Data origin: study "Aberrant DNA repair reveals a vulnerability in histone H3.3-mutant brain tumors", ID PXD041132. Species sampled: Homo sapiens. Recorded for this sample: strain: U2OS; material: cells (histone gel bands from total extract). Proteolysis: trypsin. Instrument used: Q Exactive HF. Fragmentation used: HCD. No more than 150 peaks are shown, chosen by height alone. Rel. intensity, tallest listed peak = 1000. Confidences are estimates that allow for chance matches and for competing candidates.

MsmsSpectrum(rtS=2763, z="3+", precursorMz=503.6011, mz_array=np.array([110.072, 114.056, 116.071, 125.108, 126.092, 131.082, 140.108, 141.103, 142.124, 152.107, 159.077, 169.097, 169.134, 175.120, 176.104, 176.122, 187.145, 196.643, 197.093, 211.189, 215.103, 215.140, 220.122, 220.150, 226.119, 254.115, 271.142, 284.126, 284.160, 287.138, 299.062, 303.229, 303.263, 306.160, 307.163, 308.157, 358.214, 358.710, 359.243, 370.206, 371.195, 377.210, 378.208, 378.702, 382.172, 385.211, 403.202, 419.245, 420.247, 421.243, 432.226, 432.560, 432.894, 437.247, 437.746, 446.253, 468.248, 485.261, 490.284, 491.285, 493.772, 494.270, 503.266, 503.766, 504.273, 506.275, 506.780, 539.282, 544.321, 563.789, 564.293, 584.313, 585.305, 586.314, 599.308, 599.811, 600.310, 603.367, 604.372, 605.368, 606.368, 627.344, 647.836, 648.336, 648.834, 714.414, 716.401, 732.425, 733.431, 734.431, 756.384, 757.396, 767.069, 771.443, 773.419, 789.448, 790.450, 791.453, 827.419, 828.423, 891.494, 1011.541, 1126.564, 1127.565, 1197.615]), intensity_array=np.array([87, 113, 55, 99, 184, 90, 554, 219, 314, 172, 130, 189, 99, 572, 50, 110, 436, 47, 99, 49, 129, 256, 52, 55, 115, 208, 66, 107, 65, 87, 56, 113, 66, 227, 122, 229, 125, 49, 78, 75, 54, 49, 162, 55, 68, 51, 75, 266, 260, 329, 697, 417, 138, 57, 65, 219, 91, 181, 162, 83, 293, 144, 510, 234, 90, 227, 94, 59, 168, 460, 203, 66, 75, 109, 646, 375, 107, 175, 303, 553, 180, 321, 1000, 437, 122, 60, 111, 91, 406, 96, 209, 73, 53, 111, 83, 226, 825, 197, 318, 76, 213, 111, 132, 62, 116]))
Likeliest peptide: LTPADK[Propionyl]AEHMK[Propionyl]R (90%)
Modified residues: propionylation on K6 and propionylation on K11
Chemical formula: C65H109N19O20S
Calculated mass: 1507.7817 Da
Precursor error: -0.2 ppm
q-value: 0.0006
Source protein: Lipid droplet-regulating VLDL assembly factor AUP1 (AUP1, Q9Y679)
Protein's organism: Homo sapiens
Precursor neutral mass: 1507.781 Da
Annotated peaks: y10 2+ at 647.836; y10 3+ at 432.226; y9 2+ at 599.308; y1 at 175.120; y8 2+ at 563.789; y10 2+ iso1 at 648.336; a2 at 187.145; y10 3+ iso1 at 432.560; y9 2+ iso1 at 599.811; y4 at 627.344; y6 at 827.419; b2 at 215.140; y7 2+ at 506.275; y5 at 756.384; y8 2+ iso1 at 564.293; y3 at 490.284; y10 3+ iso2 at 432.894; y8 at 1126.564; y10 2+ iso2 at 648.834; y9 at 1197.615; y7 at 1011.541; y1 iso1 at 176.122; internal-PAD at 284.126; y9 2+ iso2 at 600.310; y7 2+ iso1 at 506.780; internal-PADK[Propionyl] at 468.248; imm H at 110.072; y3 iso1 at 491.285; y2 at 359.243; y6 iso1 at 828.423; y8 iso1 at 1127.565; internal-PADK[Propionyl]A at 539.282; y5 2+ at 378.702; internal-ADK[Propionyl] at 371.195; internal-K[Propionyl]AE at 385.211; b7 2+ at 377.210